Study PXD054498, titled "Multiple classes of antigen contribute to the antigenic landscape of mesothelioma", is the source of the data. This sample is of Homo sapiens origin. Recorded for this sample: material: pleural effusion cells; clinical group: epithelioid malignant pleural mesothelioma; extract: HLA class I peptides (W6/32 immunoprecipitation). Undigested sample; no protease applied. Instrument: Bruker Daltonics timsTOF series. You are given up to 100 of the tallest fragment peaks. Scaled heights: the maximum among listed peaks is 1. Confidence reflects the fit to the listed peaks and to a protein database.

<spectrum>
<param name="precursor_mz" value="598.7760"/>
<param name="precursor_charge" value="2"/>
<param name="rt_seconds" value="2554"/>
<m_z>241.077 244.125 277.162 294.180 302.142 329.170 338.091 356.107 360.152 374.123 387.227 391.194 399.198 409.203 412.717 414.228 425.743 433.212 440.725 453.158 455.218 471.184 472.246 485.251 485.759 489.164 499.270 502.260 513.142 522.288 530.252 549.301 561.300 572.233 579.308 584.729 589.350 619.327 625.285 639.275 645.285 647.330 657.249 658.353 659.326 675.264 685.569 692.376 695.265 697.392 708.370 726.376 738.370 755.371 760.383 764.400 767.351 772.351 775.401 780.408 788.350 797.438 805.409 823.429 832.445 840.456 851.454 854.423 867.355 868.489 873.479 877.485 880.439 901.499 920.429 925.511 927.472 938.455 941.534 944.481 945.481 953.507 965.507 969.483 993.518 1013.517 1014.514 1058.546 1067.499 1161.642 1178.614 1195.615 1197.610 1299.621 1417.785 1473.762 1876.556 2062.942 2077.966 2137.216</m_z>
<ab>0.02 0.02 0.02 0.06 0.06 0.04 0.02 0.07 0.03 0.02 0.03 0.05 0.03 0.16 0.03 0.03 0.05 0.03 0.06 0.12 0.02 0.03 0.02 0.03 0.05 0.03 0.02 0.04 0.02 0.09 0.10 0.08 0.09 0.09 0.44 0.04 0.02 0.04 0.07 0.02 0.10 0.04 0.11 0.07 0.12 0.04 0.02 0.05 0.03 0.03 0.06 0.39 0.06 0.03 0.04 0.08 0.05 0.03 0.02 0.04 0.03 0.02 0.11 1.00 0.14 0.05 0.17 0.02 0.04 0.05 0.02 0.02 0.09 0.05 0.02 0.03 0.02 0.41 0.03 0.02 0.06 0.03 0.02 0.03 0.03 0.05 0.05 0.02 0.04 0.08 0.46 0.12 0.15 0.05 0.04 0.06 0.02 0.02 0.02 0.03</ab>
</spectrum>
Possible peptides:
* EEDPFGLDKF (0.99)
Cleavages seen: 8 of 9
Protein: SNW domain-containing protein 1 (SNW1, Q13573)
What each peak is: 241.077 (b2-H2O), 244.125 (internal DK), 294.180 (y2), 356.107 (b3-H2O), 360.152 (internal DPF), 374.123 (b3), 391.194 (y3-H2O), 409.203 (y3), 414.228 (internal GLDK), 433.212 (internal FGLD), 453.158 (b4-H2O), 522.288 (y4), 530.252 (internal PFGLD), 561.300 (y5-H2O), 579.308 (y5), 657.249 (b6-H2O), 658.353 (internal PFGLDK), 675.264 (b6), 708.370 (y6-H2O), 726.376 (y6), 788.350 (b7), 805.409 (y7-H2O), 823.429 (y7), 920.429 (y8-H2O), 938.455 (y8), 1067.499 (y9)
Likely also present: DLHNRMLLW (2+), giving 767.351 (b6), 832.445 (y6), 880.439 (b7), 993.518 (b8)